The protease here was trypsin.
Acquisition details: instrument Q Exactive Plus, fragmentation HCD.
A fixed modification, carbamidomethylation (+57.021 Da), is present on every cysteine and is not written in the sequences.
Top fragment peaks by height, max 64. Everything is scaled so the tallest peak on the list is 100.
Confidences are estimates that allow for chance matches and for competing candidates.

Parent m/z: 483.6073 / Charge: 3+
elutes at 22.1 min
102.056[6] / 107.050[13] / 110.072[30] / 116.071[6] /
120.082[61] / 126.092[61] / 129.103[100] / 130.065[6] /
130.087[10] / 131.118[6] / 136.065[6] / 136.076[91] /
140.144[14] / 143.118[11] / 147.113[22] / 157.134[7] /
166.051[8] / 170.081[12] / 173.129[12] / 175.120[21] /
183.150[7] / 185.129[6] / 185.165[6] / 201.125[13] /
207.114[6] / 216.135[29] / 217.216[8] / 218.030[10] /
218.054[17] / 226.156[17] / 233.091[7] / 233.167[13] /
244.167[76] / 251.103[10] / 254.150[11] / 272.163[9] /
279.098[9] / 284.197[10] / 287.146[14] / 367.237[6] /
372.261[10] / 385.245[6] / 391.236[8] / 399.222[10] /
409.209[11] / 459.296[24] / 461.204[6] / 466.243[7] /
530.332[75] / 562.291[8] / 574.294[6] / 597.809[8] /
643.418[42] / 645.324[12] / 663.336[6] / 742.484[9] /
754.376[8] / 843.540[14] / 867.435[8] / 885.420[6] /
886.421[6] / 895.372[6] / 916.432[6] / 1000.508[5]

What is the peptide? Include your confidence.
YDLK(mal)TVIASKPK
Match confidence: 99%

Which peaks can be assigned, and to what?
129.10 (y1-H2O); 130.09 (y1-NH3); 136.08 (imm(Y)); 147.11 (y1); 226.16 (y2-H2O); 244.17 (y2); 251.10 (a2); 254.15 (int(IAS-H2O)); 272.16 (int(IAS)); 279.10 (b2); 284.20 (int(VIA)); 372.26 (y3); 385.25 (int(TVIA)); 459.30 (y4); 530.33 (y5); 643.42 (y6); 742.48 (y7); 843.54 (y8)